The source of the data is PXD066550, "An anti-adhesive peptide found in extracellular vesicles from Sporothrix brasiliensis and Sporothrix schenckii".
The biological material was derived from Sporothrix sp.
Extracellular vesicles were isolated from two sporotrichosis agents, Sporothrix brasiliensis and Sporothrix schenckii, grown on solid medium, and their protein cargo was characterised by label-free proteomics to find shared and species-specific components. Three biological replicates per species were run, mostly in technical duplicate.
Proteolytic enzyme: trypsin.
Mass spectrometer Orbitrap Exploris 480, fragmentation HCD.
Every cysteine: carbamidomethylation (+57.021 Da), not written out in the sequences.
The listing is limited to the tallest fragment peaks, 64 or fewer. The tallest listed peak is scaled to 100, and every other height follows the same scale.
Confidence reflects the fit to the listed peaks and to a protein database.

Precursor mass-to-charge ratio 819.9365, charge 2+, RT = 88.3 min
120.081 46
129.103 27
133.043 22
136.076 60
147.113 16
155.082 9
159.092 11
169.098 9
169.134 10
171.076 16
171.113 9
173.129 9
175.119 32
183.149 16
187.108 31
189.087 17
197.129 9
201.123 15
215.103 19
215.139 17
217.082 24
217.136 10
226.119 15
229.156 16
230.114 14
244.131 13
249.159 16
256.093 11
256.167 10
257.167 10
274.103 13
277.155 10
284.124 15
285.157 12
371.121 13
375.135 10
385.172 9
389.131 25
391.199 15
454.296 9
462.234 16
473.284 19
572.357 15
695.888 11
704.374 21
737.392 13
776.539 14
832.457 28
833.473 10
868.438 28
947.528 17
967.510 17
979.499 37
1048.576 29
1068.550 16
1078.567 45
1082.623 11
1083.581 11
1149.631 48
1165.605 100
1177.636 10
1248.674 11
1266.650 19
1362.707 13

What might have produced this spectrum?
YINAVVFGAPFSPTR
Posterior probability: 99%

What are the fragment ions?
| m/z | ion |
|---|---|
| 175.119 | y1 |
| 704.374 | y6 |
| 979.499 | y9 |
| 1078.567 | y10 |
| 1177.636 | y11 |
| 1248.674 | y12 |
| 1362.707 | y13 |
| 277.155 | b2 |
| 391.199 | b3 |
| 462.234 | b4 |
| 1266.650 | b12 |
| 249.159 | a2 |
| 226.119 | internal GAP |
| 285.157 | internal NAV |
| 120.081 | immonium F |
| 136.076 | immonium Y |
Probable second peptide in the scan: DTGDVTTDFLVQVAR, charge 2, m/z 818.91; its peaks: b2 217.082, b3 274.103, b4 389.131, y4 473.284, y8 947.528, y9 1048.576, y10 1149.631